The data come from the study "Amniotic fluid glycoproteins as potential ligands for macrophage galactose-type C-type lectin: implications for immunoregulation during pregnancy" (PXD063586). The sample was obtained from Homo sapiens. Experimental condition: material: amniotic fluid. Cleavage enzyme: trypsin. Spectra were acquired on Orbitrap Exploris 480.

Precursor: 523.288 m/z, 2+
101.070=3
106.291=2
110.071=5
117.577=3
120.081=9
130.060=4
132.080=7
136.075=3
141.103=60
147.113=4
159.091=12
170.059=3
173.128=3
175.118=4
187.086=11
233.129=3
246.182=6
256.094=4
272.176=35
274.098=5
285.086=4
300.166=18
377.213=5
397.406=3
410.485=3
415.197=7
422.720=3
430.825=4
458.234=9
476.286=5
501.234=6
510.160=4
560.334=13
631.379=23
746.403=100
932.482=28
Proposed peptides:
1. LWDASVQVK (very strong, 99%)
PTMs: none | Monoisotopic mass: 1044.5604 Da | Intensity explained: 61% | Cleavages seen: 6 of 8 | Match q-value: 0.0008 | Taxon: Homo sapiens | Measured neutral mass: 1044.561 Da | Order not fixed by the main ion series: S5-Q7
Peak labels:
* 101.070 = immonium Q
* 147.113 = y1
* 159.091 = immonium W
* 246.182 = y2
* 272.176 = a2
* 300.166 = b2
* 415.197 = b3
* 458.234 = y8-NH3^2
* 560.334 = y5
* 631.379 = y6
* 746.403 = y7
* 932.482 = y8